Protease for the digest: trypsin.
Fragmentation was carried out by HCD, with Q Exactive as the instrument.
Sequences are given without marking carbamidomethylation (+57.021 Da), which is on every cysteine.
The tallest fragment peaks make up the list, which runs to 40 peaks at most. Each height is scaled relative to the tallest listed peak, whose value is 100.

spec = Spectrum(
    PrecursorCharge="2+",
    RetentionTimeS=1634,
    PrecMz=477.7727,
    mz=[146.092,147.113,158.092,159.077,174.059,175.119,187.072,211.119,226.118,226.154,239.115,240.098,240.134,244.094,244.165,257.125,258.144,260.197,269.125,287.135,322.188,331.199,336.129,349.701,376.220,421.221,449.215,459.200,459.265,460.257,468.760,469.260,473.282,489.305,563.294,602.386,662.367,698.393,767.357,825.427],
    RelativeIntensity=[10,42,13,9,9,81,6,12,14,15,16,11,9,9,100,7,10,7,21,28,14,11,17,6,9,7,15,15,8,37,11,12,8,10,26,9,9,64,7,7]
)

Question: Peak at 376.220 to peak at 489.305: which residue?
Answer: The spacing comes out at 113.085. That corresponds to leucine or isoleucine (L/I), residue mass 113.084.

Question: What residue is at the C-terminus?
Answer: K, that is, lysine.

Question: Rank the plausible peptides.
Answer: QSHLLTQK, probability 0.98

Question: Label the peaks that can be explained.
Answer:
m/z 147.113: y1
m/z 336.129: b3-NH3
m/z 449.215: b4-NH3
m/z 469.260: p-NH3++
m/z 468.760: p-H2O++
m/z 258.144: y2-NH3
m/z 489.305: y4
m/z 376.220: y3
m/z 602.386: y5
m/z 662.367: b6-H2O